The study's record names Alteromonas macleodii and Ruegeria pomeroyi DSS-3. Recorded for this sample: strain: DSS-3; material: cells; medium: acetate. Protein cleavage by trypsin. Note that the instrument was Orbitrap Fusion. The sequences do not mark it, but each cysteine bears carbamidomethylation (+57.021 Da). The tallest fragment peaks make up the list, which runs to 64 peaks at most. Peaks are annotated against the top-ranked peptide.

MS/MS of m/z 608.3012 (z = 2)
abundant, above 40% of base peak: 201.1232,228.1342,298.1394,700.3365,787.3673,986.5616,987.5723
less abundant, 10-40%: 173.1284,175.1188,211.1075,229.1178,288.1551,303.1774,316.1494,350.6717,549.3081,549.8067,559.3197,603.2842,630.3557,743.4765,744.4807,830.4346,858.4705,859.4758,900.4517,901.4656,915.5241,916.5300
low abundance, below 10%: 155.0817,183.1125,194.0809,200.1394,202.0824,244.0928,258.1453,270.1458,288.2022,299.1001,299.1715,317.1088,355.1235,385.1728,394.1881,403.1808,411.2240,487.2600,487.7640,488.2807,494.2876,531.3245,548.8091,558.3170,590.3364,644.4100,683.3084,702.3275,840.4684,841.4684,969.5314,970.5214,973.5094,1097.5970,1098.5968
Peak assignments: y1 +R = 175.1188 | y2 +Q = 303.1774 | y5 +GNE = 603.2842 | y6 +P = 700.3365 | y6++ = 350.6717 | y7 +S = 787.3673 | y7++ = 394.1881 | y8 +L = 900.4517 | b2 +DL = 229.1178 | b3 +S = 316.1494 | y6-NH3 = 683.3084 | b2-H2O = 211.1075 | b3-H2O = 298.1394 | b4-H2O = 411.2240 | a2 = 201.1232 | a3 = 288.1551 | int. PG = 155.0817 | int. NE = 244.0928
Candidates:
1. DLSLSPGNEQR: 99%
PTMs: none
Theoretical neutral mass: 1214.5891 Da
Precursor mass error: -1.1 ppm
Matched intensity: 47%
Backbone bonds with an ion: 7 of 10
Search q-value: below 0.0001
Protein match: ABC transporter, periplasmic substrate-binding protein (SPO2066, Q5LRQ9)
Organism: Ruegeria pomeroyi
Measured neutral mass: 1214.588 Da
Order not shown by the fragments: D1-L2, G7-E9
Probable second peptide in the scan: VQAGDVLRVEK/2 at m/z 607.35, with b2 = 228.1342 | b3 = 299.1715 | y4 = 531.3245 | y5 = 644.4100 | y6 = 743.4765 | y8 = 915.5241 | y9 = 986.5616